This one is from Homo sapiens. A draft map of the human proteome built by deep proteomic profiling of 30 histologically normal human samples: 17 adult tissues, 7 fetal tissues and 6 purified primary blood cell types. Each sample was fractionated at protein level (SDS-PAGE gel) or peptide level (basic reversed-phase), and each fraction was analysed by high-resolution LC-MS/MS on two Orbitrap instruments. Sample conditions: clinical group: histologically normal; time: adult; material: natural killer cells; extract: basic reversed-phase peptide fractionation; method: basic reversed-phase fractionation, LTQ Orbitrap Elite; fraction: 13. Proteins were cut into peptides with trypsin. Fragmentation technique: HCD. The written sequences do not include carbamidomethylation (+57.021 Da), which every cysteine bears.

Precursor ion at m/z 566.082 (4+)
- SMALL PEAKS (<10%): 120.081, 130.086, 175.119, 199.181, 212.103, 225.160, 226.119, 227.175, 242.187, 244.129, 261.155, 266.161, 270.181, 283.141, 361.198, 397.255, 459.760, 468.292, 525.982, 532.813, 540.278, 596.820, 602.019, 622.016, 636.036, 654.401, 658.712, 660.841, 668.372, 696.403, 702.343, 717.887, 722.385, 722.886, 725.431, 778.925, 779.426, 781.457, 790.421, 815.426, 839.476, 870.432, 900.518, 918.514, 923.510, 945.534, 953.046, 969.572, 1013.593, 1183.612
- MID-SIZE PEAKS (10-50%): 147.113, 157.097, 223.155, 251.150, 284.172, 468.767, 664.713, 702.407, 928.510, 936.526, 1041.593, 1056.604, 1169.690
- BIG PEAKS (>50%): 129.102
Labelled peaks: 129.102 a1, 130.086 y1-NH3, 147.113 y1, 157.097 b1, 199.181 int LL-CO, 212.103 int PN, 223.155 int LH-CO, 227.175 int LL, 242.187 a2, 251.150 int LH, 266.161 y2-H2O, 270.181 b2, 283.141 int PNA, 284.172 y2, 397.255 y3, 459.760 y9-H2O++, 468.292 y4, 468.767 y9++, 525.982 y14+++, 532.813 y10++, 540.278 int PNASVA, 602.019 y16+++, 664.713 y18+++, 702.407 y19+++, 725.431 y7, 839.476 y8, 918.514 y9-H2O, 936.526 y9, 953.046 y17++
What it could be:
* [+43.0058]-ILSTIDRELLKPNASVALHK	99%
Elemental formula: C100H173N29O30; Calculated monoisotopic mass: 2260.2903 Da; Intensity explained: 64%; Protein match: 26S proteasome regulatory subunit 6B (PSMC4, P43686); Location: 115-134; Taxon: Homo sapiens; Order not shown by the fragments: I5-D6, R7-L10, A14-V16